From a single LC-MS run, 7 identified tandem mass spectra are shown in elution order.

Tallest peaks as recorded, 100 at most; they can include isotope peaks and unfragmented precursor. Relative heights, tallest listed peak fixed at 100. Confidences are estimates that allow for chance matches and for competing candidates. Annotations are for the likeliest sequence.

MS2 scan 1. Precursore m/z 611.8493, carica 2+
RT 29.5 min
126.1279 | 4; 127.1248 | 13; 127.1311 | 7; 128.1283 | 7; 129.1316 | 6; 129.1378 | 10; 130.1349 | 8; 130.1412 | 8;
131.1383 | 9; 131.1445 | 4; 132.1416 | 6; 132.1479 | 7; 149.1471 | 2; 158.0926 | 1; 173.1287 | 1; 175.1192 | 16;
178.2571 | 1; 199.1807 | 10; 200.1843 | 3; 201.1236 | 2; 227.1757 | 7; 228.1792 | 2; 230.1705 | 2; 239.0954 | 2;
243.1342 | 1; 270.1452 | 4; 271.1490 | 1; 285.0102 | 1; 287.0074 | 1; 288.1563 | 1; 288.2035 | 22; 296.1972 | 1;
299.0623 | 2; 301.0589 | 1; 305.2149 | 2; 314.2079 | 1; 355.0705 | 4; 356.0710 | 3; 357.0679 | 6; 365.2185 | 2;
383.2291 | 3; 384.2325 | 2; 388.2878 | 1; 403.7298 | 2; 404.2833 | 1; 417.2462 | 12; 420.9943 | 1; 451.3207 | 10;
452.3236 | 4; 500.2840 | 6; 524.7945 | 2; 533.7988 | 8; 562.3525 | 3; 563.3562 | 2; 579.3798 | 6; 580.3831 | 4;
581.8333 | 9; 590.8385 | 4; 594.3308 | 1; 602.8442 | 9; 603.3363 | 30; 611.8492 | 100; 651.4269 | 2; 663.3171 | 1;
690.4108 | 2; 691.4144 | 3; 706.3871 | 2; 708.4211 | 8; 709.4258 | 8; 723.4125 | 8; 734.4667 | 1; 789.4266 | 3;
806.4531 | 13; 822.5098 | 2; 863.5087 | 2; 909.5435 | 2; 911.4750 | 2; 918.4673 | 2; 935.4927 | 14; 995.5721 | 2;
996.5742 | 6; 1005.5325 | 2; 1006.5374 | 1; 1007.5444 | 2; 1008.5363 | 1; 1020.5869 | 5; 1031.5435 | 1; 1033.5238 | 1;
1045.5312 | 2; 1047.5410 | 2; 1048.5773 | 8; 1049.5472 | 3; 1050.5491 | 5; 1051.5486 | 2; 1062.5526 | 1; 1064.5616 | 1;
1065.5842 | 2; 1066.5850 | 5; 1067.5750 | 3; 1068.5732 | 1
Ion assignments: 611.8492: p++, 603.3363: p-NH3++, 175.1192: y1+, 127.1248: tag reporter, 806.4531: b4+, 417.2462: y3+, 129.1378: tag reporter, 131.1383: tag reporter, 602.8442: p-H2O++, 1048.5773: b6+, 130.1412: tag reporter, 130.1349: tag reporter, 127.1311: tag reporter, 128.1283: tag reporter, 132.1479: tag reporter, 129.1316: tag reporter, 132.1416: tag reporter, 1020.5869: a6+, 126.1279: tag reporter, 131.1445: tag reporter, 789.4266: b4-NH3+, 403.7298: b4++, 524.7945: b6++, 305.2149: whole tag, 404.2833: b1+, 1031.5435: b6-NH3+, 663.3171: y5+, 158.0926: y1-NH3+
Ranking:
1. [TMTpro]-VRMDLER | firm

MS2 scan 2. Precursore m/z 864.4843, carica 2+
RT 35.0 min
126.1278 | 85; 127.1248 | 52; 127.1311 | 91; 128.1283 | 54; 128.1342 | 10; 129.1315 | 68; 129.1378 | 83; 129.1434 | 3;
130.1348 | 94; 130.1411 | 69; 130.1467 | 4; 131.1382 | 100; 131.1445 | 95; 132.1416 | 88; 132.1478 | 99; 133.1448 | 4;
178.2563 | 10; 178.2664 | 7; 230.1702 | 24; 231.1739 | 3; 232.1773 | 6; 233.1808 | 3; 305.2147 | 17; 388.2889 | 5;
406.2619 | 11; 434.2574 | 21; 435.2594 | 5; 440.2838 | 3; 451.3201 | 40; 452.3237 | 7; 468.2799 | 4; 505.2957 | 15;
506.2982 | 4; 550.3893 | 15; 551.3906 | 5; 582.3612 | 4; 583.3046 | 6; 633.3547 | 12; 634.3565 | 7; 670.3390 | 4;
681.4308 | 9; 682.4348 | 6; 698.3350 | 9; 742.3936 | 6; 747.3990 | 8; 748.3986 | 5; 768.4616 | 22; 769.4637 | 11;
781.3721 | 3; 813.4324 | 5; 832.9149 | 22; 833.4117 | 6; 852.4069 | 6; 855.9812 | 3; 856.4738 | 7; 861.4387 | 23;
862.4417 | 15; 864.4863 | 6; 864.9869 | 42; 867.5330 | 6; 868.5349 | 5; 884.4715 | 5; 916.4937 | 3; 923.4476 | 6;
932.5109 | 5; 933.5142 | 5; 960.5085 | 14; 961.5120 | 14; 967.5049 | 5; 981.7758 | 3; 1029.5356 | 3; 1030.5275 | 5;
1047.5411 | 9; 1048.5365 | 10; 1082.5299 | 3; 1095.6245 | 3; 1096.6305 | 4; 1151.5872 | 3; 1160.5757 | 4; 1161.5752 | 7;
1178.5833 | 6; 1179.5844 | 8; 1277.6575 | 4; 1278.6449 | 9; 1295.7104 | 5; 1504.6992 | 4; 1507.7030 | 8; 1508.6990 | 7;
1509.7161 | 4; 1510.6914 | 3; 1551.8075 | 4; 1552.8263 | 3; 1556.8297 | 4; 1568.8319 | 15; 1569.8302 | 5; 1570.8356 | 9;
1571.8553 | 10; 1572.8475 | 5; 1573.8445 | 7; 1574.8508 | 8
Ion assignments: 131.1382: tag reporter, 132.1478: tag reporter, 131.1445: tag reporter, 130.1348: tag reporter, 127.1311: tag reporter, 132.1416: tag reporter, 126.1278: tag reporter, 129.1378: tag reporter, 130.1411: tag reporter, 129.1315: tag reporter, 128.1283: tag reporter, 127.1248: tag reporter, 451.3201: y1+, 861.4387: b5+, 768.4616: y4+, 434.2574: b1+, 305.2147: whole tag, 505.2957: b2+, 550.3893: y2+, 862.4417: b5+ isotope, 961.5120: b6+ isotope, 960.5085: b6+, 633.3547: b3+, 406.2619: a1+, 769.4637: y4+ isotope, 1048.5365: b7+ isotope, 128.1342: tag reporter, 1047.5411: b7+, 681.4308: y3+, 747.3990: b4+, 1179.5844: b8+ isotope, 452.3237: y1+ isotope, 634.3565: b3+ isotope, 1178.5833: b8+, 864.4863: p++, 867.5330: y5+, 682.4348: y3+ isotope, 435.2594: b1+ isotope, 932.5109: a6+, 551.3906: y2+ isotope, 933.5142: a6+ isotope, 748.3986: b4+ isotope, 868.5349: y5+ isotope, 1160.5757: b8-H2O+, 1277.6575: b9+, 506.2982: b2+ isotope, 130.1467: tag reporter, 133.1448: tag reporter, 1029.5356: b7-H2O+, 855.9812: p-NH3++, 129.1434: tag reporter, 1095.6245: y7+
Ranking:
1. [TMTpro]-EAQNNVSMVK[TMTpro] | firm
Another precursor seems to contribute: [TMTpro]-YDDM[Oxidation]AAC[Carbamidomethyl]MK[TMTpro] [z=2] - 582.3612: y2+, 583.3046: b2+, 698.3350: b3+, 742.3936: y3+, 813.4324: y4+, 884.4715: y5+

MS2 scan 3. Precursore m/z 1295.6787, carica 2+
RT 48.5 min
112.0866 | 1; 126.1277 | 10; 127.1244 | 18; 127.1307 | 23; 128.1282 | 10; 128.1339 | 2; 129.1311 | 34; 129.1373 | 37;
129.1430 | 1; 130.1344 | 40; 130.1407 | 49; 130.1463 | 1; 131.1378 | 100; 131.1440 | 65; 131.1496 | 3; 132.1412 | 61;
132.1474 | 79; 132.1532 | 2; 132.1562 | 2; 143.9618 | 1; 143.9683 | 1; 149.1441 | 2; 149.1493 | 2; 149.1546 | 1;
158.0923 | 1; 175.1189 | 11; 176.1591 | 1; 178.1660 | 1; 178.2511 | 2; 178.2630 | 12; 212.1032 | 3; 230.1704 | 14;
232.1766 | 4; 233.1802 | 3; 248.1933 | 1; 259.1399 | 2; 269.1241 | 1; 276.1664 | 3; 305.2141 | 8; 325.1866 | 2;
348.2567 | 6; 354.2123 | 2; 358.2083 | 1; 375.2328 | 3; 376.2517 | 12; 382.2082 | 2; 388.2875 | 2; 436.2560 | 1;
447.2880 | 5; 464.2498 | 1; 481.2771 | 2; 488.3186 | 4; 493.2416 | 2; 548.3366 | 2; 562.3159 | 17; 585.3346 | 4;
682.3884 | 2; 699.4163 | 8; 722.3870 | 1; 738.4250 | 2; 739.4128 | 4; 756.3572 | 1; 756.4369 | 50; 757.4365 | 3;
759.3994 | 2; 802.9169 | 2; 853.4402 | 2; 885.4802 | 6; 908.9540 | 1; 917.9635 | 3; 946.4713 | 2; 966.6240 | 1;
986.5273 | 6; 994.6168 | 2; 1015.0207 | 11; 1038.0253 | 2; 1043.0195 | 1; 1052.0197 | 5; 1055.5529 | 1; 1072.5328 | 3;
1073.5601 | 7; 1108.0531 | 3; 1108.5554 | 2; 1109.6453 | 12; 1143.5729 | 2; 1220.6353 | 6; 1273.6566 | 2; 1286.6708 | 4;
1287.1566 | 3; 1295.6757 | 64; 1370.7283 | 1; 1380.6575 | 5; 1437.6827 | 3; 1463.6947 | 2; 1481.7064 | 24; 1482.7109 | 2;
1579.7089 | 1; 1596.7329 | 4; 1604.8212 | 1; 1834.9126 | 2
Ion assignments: 131.1378: tag reporter, 132.1474: tag reporter, 131.1440: tag reporter, 1295.6757: p++, 132.1412: tag reporter, 756.4369: y7+, 130.1407: tag reporter, 130.1344: tag reporter, 129.1373: tag reporter, 129.1311: tag reporter, 1481.7064: y13+, 127.1307: tag reporter, 127.1244: tag reporter, 562.3159: b3+, 1109.6453: b5+, 376.2517: b1+, 1015.0207: y15++, 175.1189: y1+, 126.1277: tag reporter, 128.1282: tag reporter, 699.4163: y6+, 305.2141: whole tag, 1073.5601: y10+, 348.2567: a1+, 885.4802: y8+, 1220.6353: y11+, 986.5273: y9+, 1052.0197: b14++, 447.2880: b2+, 1380.6575: y12+, 1286.6708: p-H2O++, 585.3346: y5-NH3+, 1596.7329: y14+, 739.4128: y7-NH3+, 488.3186: y4+, 276.1664: y2+, 375.2328: y3+, 757.4365: y7+ isotope, 212.1032: int PN, 917.9635: b11++, 131.1496: tag reporter, 1072.5328: y16++, 1287.1566: p-NH3++, 1108.0531: y17++, 994.6168: b4+, 853.4402: b10++, 1834.9126: b11+, 325.1866: int PNL, 132.1532: tag reporter, 382.2082: int GPNL, 1108.5554: y17++ isotope, 802.9169: b9++, 1482.7109: y13+ isotope, 128.1339: tag reporter, 946.4713: b12++, 548.3366: int DK[TMTpro], 738.4250: y7-H2O+, 1463.6947: y13-H2O+, 259.1399: y2-NH3+, 682.3884: y6-NH3+, 130.1463: tag reporter, 966.6240: a4+, 158.0923: y1-NH3+, 1043.0195: b14-H2O++, 269.1241: int GPN, 908.9540: b11-H2O++, 1579.7089: y14-NH3+, 1604.8212: b9+, 358.2083: y3-NH3+, 112.0866: imm R-NH3, 1055.5529: y10-H2O+, 129.1430: tag reporter, 1370.7283: b7+
Ranking:
1. [TMTpro]-AADK[TMTpro]DTC[Carbamidomethyl]FSTEGPNLVTR | firm

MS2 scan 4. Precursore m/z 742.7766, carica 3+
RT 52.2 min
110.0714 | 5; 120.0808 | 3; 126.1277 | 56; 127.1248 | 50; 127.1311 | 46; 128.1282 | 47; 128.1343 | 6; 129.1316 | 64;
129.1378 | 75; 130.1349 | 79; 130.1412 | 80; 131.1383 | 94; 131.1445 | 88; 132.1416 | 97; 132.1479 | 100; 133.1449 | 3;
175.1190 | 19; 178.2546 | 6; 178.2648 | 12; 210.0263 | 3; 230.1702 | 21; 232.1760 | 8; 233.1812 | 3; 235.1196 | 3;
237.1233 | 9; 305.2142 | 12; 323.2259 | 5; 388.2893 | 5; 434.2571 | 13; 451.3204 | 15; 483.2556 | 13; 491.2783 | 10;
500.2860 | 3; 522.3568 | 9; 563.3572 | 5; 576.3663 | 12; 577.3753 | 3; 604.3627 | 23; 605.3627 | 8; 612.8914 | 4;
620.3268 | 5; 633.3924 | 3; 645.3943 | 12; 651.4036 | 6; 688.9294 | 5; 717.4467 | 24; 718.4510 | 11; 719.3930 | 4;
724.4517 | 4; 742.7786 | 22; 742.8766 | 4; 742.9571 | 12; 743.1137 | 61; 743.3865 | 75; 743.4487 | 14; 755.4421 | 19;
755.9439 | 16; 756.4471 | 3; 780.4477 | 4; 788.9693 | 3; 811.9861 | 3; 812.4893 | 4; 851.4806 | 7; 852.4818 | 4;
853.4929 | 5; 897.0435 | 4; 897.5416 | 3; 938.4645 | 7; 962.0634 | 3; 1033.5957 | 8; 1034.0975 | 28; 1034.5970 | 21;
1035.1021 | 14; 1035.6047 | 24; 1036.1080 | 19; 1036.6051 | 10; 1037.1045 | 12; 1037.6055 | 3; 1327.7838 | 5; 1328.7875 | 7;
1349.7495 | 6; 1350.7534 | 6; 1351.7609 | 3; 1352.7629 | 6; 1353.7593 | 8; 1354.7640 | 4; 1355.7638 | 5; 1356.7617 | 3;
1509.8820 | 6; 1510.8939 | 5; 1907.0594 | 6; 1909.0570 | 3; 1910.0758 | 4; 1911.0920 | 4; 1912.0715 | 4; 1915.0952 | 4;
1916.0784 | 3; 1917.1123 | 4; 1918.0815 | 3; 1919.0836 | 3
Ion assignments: 132.1479: tag reporter, 132.1416: tag reporter, 131.1383: tag reporter, 131.1445: tag reporter, 130.1412: tag reporter, 130.1349: tag reporter, 129.1378: tag reporter, 129.1316: tag reporter, 126.1277: tag reporter, 127.1248: tag reporter, 128.1282: tag reporter, 127.1311: tag reporter, 717.4467: b4+, 604.3627: b3+, 742.7786: p+++, 755.4421: y8++, 755.9439: y8++ isotope, 451.3204: y1+, 434.2571: b1+, 305.2142: whole tag, 576.3663: a3+, 718.4510: b4+ isotope, 491.2783: b2+, 522.3568: y2+, 605.3627: b3+ isotope, 851.4806: y5+, 128.1343: tag reporter, 1509.8820: y8+, 651.4036: y3+, 1510.8939: y8+ isotope, 897.0435: y11++, 812.4893: y9++ isotope, 780.4477: y4+, 852.4818: y5+ isotope, 756.4471: y8++ 2nd isotope, 811.9861: y9++, 633.3924: y3-H2O+, 897.5416: y11++ isotope, 133.1449: tag reporter
Ranking:
1. [TMTpro]-EGILPEK[TMTpro]AEEAK[TMTpro] | firm

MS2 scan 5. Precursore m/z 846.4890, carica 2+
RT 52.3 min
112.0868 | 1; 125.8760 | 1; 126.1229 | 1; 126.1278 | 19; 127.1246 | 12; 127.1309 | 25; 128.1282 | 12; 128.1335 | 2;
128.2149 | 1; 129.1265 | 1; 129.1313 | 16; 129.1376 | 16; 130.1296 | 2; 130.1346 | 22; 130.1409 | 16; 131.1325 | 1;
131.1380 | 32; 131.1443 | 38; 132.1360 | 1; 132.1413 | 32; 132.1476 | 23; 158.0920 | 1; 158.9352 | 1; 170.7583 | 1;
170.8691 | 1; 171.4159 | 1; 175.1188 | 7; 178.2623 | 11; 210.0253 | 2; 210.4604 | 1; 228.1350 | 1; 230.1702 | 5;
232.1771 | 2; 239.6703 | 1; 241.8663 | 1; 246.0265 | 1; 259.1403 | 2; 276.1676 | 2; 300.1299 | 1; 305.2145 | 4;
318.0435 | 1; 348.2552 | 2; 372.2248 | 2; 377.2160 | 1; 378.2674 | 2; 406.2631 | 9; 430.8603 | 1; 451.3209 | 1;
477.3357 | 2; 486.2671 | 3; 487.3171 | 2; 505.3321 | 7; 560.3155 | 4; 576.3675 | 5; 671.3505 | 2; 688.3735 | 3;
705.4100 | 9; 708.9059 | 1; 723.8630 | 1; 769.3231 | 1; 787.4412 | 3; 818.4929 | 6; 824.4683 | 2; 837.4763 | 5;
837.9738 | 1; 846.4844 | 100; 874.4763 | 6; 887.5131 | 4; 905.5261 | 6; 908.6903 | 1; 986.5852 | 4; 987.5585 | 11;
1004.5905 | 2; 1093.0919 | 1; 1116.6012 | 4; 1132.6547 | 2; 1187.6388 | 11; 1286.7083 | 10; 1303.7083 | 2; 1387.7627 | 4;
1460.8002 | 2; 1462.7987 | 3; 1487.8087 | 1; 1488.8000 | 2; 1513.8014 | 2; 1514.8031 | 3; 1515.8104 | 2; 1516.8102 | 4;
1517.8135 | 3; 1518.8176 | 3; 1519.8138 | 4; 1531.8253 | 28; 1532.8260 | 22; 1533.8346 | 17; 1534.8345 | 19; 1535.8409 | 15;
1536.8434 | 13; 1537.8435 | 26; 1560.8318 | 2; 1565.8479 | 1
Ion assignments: 846.4844: p++, 131.1443: tag reporter, 132.1413: tag reporter, 131.1380: tag reporter, 127.1309: tag reporter, 132.1476: tag reporter, 130.1346: tag reporter, 126.1278: tag reporter, 129.1313: tag reporter, 130.1409: tag reporter, 129.1376: tag reporter, 128.1282: tag reporter, 127.1246: tag reporter, 987.5585: y9+, 1187.6388: y11+, 1286.7083: y12+, 406.2631: b1+, 705.4100: b4+, 505.3321: b2+, 175.1188: y1+, 818.4929: b5+, 905.5261: b6+, 874.4763: y8+, 576.3675: b3+, 837.4763: p-H2O++, 1116.6012: y10+, 305.2145: whole tag, 560.3155: y5+, 887.5131: b6-H2O+, 986.5852: b7-H2O+, 688.3735: y6+, 787.4412: y7+, 486.2671: y4-NH3+, 1132.6547: b8+, 259.1403: y2-NH3+, 276.1676: y2+, 378.2674: a1+, 372.2248: y3-NH3+, 1303.7083: b10+, 128.1335: tag reporter, 1004.5905: b7+, 130.1296: tag reporter, 671.3505: y6-NH3+, 477.3357: a2+, 487.3171: b2-H2O+, 132.1360: tag reporter, 300.1299: int QGN, 126.1229: tag reporter, 158.0920: y1-NH3+, 837.9738: p-H2O++ isotope, 129.1265: tag reporter, 228.1350: int VQ, 112.0868: imm R-NH3, 131.1325: tag reporter
Ranking:
1. [TMTpro]-TVAELSVQGNLTR | firm

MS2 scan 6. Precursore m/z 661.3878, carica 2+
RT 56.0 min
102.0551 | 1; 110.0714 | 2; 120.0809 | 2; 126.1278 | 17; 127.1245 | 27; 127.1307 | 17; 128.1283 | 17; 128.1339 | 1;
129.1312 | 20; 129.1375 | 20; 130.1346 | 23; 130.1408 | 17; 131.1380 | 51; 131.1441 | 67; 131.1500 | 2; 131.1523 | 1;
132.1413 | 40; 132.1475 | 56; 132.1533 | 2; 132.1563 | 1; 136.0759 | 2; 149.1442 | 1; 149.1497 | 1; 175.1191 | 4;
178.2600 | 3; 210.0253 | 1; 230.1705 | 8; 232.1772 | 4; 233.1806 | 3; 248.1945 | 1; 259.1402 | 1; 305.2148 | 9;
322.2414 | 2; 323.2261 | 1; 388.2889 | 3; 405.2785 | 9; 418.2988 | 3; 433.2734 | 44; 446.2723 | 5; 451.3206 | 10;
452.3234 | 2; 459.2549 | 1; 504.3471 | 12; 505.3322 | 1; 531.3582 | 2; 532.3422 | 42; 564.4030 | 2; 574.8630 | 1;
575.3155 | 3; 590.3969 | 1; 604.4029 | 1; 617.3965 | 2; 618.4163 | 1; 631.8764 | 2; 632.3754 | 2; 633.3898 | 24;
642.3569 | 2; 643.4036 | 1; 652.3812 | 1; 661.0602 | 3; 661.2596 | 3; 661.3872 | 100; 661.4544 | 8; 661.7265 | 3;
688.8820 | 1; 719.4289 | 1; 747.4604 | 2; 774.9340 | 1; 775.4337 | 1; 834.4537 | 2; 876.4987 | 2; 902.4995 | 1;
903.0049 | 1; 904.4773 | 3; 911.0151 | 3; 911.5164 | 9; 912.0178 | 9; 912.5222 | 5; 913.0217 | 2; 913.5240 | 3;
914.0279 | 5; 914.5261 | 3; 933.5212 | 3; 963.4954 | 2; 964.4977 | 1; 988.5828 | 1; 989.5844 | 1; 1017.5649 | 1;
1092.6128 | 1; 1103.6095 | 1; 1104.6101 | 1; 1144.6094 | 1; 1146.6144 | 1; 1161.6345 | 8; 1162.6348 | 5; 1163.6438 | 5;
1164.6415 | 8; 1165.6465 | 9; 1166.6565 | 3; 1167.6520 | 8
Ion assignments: 661.3872: p++, 131.1441: tag reporter, 132.1475: tag reporter, 131.1380: tag reporter, 132.1413: tag reporter, 127.1245: tag reporter, 130.1346: tag reporter, 129.1375: tag reporter, 129.1312: tag reporter, 126.1278: tag reporter, 130.1408: tag reporter, 128.1283: tag reporter, 127.1307: tag reporter, 305.2148: whole tag, 446.2723: y4+, 175.1191: y1+, 933.5212: b6+, 904.4773: y8+, 418.2988: b1+, 575.3155: y5+, 876.4987: b5+, 747.4604: b4+, 131.1500: tag reporter, 132.1533: tag reporter, 128.1339: tag reporter, 102.0551: imm E, 505.3322: b2+, 259.1402: y2-NH3+, 652.3812: p-H2O++, 618.4163: b3+
Ranking:
1. [TMTpro]-LSLEEGLTR | good

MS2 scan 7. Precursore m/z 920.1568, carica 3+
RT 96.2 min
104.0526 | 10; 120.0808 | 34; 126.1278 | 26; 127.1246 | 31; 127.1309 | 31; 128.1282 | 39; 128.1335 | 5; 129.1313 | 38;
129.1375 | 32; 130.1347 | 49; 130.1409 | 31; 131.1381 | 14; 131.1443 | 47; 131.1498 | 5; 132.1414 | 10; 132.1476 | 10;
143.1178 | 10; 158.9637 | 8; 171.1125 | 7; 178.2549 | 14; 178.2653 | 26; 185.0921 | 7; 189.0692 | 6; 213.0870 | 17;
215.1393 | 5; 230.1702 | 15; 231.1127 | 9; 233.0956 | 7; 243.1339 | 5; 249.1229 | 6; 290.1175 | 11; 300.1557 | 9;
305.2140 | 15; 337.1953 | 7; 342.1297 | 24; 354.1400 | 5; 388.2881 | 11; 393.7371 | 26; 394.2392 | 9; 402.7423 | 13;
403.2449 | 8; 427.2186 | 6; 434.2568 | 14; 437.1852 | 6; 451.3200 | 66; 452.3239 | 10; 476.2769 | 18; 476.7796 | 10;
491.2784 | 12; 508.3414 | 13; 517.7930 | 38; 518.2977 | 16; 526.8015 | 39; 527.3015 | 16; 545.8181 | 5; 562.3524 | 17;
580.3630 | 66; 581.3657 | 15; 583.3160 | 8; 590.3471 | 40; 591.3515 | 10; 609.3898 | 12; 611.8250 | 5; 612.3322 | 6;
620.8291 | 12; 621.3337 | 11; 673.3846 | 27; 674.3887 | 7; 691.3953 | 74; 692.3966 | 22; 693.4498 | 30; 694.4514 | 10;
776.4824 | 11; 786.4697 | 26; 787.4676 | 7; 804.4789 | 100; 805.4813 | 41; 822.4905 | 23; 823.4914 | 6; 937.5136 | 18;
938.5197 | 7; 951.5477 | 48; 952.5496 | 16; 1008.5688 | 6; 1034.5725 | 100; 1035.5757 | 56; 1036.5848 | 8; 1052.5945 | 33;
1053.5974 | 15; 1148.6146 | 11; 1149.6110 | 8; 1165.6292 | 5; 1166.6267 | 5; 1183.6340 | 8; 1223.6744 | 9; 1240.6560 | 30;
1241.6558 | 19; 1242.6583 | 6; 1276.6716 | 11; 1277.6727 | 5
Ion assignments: 1034.5725: y6+, 804.4789: b5+, 691.3953: b4+, 580.3630: y2+, 451.3200: y1+, 1035.5757: y6+ isotope, 130.1347: tag reporter, 951.5477: b6+, 131.1443: tag reporter, 805.4813: b5+ isotope, 590.3471: b3+, 128.1282: tag reporter, 129.1313: tag reporter, 517.7930: y6++, 120.0808: imm F, 1052.5945: b7+, 129.1375: tag reporter, 130.1409: tag reporter, 127.1246: tag reporter, 127.1309: tag reporter, 1240.6560: b9+, 693.4498: y3+, 673.3846: b4-H2O+, 126.1278: tag reporter, 786.4697: b5-H2O+, 342.1297: int PDE, 822.4905: y4+, 692.3966: b4+ isotope, 1241.6558: b9+ isotope, 937.5136: y5+, 213.0870: int PD, 562.3524: a3+, 518.2977: y6++ isotope, 952.5496: b6+ isotope, 1053.5974: b7+ isotope, 305.2140: whole tag, 581.3657: y2+ isotope, 131.1381: tag reporter, 434.2568: b1+, 402.7423: y4-H2O++, 491.2784: b2+, 1148.6146: y7+, 1276.6716: y9+, 776.4824: a5+, 290.1175: int TMG, 591.3515: b3+ isotope, 132.1476: tag reporter, 452.3239: y1+ isotope, 104.0526: imm M, 132.1414: tag reporter, 694.4514: y3+ isotope, 143.1178: int GI-CO, 231.1127: int FT-H2O, 300.1557: int GIE, 1149.6110: y7+ isotope, 1036.5848: y6+ 2nd isotope, 1183.6340: b8+, 403.2449: y4-H2O++ isotope, 185.0921: int PD-CO, 674.3887: b4-H2O+ isotope, 171.1125: int GI, 787.4676: b5-H2O+ isotope, 233.0956: int TM, 938.5197: y5+ isotope, 823.4914: y4+ isotope, 189.0692: int MG, 249.1229: int FT, 1242.6583: b9+ 2nd isotope, 437.1852: int FTMG, 1277.6727: y9+ isotope, 128.1335: tag reporter, 243.1339: int IE, 215.1393: int TI, 131.1498: tag reporter, 1166.6267: b8-H2O+ isotope, 1165.6292: b8-H2O+
Ranking:
1. [TMTpro]-EGVTIFTMGIEGANPDELEK[TMTpro] | firm

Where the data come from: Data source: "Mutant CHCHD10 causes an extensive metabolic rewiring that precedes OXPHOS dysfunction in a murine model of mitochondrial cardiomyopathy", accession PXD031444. Sample origin: Mus musculus. Sample conditions: material: heart. Proteins were cut into peptides with trypsin. Run on Orbitrap Fusion Lumos, fragmented with HCD.